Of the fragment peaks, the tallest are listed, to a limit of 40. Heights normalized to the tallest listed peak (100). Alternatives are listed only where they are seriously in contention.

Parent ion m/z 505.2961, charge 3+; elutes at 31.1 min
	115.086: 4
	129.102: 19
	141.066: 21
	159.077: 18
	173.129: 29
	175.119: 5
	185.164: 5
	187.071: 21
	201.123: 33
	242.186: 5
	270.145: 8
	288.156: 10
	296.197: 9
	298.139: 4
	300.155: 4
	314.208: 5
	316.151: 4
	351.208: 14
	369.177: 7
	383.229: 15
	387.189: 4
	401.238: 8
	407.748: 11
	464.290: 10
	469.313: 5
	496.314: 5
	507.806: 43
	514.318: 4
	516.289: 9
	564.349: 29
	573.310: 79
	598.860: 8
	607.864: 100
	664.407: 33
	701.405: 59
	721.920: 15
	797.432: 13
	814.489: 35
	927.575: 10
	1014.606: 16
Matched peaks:
a2	159.077
IS-CO internal	173.129
y1	175.119
b2	187.071
IS internal	201.123
LK internal	242.186
SLS-H2O internal	270.145
SLS internal	288.156
ISL-H2O internal	296.197
DIS-H2O internal	298.139
b3	300.155
ISL internal	314.208
DIS internal	316.151
y7++	351.208
b4-H2O	369.177
b4	387.189
ISLS internal	401.238
y8++	407.748
y9++	464.290
y10++	507.806
y5	516.289
y11++	564.349
y6	573.310
y12-H2O++	598.860
y12++	607.864
y13++	664.407
y7	701.405
y14++	721.920
y8	814.489
y9	927.575
y10	1014.606
First choice: ADISLSLLKGGNLGR
Conf.: near certain
Competing matches: -
Mods: none | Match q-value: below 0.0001 | Source protein: Beta-hexosaminidase Amuc_2136 (Amuc_2136, B2UPR7)

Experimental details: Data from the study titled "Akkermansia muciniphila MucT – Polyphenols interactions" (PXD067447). The sample originates from Akkermansia muciniphila ATCC BAA-835. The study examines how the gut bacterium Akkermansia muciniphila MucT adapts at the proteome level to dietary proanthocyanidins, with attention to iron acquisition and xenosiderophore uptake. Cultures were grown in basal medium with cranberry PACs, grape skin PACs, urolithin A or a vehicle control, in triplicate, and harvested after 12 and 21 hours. Experimental condition: strain: MucT (ATCC BAA-835); material: cells; medium: basal medium; treatment: vehicle control; time: 21 h. Digestion was done with trypsin. The spectra come from Orbitrap Exploris 480, and fragmentation was by HCD.